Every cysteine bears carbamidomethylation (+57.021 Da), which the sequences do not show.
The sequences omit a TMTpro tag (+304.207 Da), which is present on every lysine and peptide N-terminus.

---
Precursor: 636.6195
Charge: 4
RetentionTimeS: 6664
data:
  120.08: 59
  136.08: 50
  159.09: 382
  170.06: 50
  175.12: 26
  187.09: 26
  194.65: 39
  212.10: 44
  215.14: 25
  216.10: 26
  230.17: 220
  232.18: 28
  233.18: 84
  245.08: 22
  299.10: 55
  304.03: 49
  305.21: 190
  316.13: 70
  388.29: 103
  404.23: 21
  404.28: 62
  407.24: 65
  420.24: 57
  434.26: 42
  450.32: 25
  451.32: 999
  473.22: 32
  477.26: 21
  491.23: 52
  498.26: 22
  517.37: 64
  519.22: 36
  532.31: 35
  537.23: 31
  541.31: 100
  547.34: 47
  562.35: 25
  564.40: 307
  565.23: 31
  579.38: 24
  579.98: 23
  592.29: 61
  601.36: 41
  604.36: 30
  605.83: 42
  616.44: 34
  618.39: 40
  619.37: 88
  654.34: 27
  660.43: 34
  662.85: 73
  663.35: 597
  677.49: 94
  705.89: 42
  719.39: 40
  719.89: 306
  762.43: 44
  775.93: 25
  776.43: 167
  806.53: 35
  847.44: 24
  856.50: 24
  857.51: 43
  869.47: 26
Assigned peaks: y1 +K 451.32, y2 +L 564.40, y3 +I 677.49, y4 +E 806.53, b1 +N[Deamidated] 420.24, b2 +G 477.26, b3 +D 592.29, b5 2+ +GK 541.31, b6 2+ +E 605.83, b7 2+ +D 663.35, b8 2+ +L 719.89, b9 2+ +I 776.43, b10 2+ +W 869.47, b5-H2O 2+ 532.31, b7-H2O 2+ 654.34, internal ED 245.08, internal WE 316.13, internal KE 562.35, internal GKE-H2O 601.36, internal GKE 619.37, Imm-W 159.09, cleaved tag 305.21
Proposed peptide: N[Deamidated]GDGKEDLIWEILK
Certainty: 99%
Other possibilities: none
Modified residues: deamidation on N1 | Formula: C97[13C]21H190N20[15N]6O34 | Theoretical neutral mass: 2542.4464 Da | Precursor error: +1.0 ppm | Share of listed intensity explained: 66% | Backbone bonds with an ion: 12 of 13 | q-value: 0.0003 | Order not shown by the fragments: G4-K5

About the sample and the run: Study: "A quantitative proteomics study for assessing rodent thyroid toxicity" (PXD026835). Sample from Rattus norvegicus. Proteins were digested with trypsin. Instrument = Q Exactive HF; fragmentation = HCD.